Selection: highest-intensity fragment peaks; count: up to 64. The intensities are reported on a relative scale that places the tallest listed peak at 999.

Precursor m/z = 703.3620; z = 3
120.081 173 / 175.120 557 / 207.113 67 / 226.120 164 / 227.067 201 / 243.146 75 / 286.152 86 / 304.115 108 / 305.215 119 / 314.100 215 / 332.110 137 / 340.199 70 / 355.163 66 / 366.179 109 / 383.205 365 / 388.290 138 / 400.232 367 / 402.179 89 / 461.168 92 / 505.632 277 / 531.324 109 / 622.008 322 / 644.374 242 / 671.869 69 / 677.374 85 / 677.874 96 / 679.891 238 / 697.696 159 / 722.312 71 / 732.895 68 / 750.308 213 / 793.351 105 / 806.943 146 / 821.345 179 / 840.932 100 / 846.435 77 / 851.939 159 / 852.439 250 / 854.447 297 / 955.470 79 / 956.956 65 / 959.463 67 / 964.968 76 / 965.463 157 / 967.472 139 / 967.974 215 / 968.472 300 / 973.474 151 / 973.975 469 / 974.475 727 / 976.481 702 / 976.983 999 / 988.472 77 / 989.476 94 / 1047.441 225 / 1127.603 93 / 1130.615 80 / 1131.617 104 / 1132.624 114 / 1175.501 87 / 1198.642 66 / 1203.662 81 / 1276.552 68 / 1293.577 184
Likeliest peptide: [Acetyl]-SDSFDRAPEQTK[TMTpro]PQR 99%
Modifications: acetylation on the N-terminus and a TMTpro tag on K12 | Chemical formula: C83[13C]7H143N25[15N]2O31 | Theoretical neutral mass: 2107.0619 Da | Error: +1.1 ppm | Cleavages seen: 9 of 14 | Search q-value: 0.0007 | Observed mass: 2107.064 Da
Peak annotations:
  120.08 Imm-F
  175.12 y1
  227.07 b2-H2O
  286.15 y2-NH3
  304.12 a3
  305.22 cleaved tag
  314.10 b3-H2O
  332.11 b3
  355.16 internal-PEQ
  383.21 y3-NH3
  400.23 y3
  461.17 b4-H2O
  531.32 y6 2+
  622.01 y13 3+
  644.37 y8 2+
  679.89 y9 2+
  722.31 a6
  750.31 b6
  793.35 a7
  806.94 y11-NH3 2+
  821.35 b7
  1047.44 b9
  1175.50 b10
  1276.55 b11

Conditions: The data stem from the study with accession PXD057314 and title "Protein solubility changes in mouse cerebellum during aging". This sample is of Mus musculus origin. Conditions of this sample: run type: fraction series; material: cerebellum; fraction: 30. The sample was digested using trypsin. Acquisition details: instrument Orbitrap Exploris 480, fragmentation HCD.